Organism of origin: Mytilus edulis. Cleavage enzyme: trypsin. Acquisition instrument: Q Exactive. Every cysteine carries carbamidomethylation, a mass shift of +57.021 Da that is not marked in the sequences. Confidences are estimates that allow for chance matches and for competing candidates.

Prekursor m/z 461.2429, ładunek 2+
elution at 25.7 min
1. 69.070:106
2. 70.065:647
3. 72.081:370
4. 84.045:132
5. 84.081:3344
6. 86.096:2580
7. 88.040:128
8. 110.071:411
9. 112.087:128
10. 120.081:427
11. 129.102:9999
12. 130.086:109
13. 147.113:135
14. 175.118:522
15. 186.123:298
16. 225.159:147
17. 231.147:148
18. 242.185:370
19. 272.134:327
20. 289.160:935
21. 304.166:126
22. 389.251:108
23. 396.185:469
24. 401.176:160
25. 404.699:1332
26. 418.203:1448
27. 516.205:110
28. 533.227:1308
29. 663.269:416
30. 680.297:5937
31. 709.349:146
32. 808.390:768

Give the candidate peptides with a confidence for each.
IKFDENR
Confidence in the match: firm
Not ruled out: none in contention

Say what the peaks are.
84.045 -> immonium E-H2O; 84.081 -> immonium K-NH3; 86.096 -> immonium L/I; 88.040 -> immonium D; 112.087 -> immonium R-NH3; 120.081 -> immonium F; 175.118 -> y1; 225.159 -> b2-NH3; 242.185 -> b2; 272.134 -> y2-NH3; 289.160 -> y2; 389.251 -> b3; 396.185 -> y6-NH3^2+; 401.176 -> y3-NH3; 404.699 -> y6^2+; 418.203 -> y3; 516.205 -> y4-NH3; 533.227 -> y4; 663.269 -> y5-NH3; 680.297 -> y5; 808.390 -> y6

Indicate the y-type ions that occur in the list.
y1, y2, y3, y4, y5 and y6.

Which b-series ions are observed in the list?
b2 and b3.

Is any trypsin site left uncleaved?
1, after K2.